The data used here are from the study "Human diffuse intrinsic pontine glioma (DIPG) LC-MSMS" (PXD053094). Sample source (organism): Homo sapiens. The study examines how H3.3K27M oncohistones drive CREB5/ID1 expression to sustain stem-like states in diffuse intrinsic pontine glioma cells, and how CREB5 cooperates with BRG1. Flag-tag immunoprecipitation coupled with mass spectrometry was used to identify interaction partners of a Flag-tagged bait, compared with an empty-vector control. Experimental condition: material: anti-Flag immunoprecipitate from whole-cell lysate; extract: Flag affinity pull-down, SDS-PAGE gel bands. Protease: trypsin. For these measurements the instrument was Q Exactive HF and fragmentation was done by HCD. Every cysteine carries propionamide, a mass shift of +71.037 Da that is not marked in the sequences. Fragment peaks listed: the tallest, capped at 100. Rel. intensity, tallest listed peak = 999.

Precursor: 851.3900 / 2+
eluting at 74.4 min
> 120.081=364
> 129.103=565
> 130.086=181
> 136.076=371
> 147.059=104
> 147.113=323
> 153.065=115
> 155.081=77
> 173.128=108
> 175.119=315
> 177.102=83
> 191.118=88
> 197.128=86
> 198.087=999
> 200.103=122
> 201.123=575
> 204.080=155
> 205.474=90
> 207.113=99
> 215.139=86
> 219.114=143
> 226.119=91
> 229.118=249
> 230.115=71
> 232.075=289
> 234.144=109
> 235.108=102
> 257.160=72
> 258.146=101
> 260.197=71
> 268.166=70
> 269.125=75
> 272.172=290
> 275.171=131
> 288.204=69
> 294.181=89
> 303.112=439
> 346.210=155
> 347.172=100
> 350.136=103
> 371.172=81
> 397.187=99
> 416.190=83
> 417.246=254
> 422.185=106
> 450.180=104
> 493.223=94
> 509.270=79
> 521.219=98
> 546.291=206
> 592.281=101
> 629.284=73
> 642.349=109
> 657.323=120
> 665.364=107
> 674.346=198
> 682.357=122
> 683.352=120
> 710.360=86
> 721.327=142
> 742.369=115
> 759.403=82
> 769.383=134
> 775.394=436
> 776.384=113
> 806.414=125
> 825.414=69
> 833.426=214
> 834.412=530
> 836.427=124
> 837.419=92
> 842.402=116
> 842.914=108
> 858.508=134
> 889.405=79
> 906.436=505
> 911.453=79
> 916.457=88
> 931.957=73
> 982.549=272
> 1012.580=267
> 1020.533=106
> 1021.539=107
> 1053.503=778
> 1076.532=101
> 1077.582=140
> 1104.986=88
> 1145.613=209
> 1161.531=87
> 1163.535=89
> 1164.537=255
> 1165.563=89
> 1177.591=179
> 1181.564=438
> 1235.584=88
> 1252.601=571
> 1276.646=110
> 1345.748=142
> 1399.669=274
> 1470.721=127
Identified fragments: {"imm. F": 120.081, "y1-H2O": 129.103, "y1-NH3": 130.086, "y1": 147.113, "a2": 204.080, "b2": 232.075, "y2-H2O": 257.160, "y2-NH3": 258.146, "y2": 275.171, "b3": 303.112, "y3": 346.210, "internal FAQ": 347.172, "y4": 417.246, "a4": 422.185, "b4": 450.180, "a5": 493.223, "b5": 521.219, "y5": 546.291, "y6-NH3": 657.323, "y6": 674.346, "y7": 775.394, "y8-NH3": 889.405, "y8": 906.436, "y9": 1053.503, "y10-NH3": 1164.537, "y10": 1181.564, "y11-NH3": 1235.584, "y11": 1252.601, "y12": 1399.669}
Suggested sequence: GCAFAQFMTQEAAQK
Certainty: confident, 99%
Also possible: nothing close
Modified residues: only the fixed ones
Formula: C73H112N20O23S2
Share of listed intensity explained: 42%
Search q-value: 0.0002
Protein: RNA-binding protein 28 (RBM28, Q9NW13)
Taxon: Homo sapiens
Observed mass: 1700.765 Da
Residues the ladder does not order: G1-C2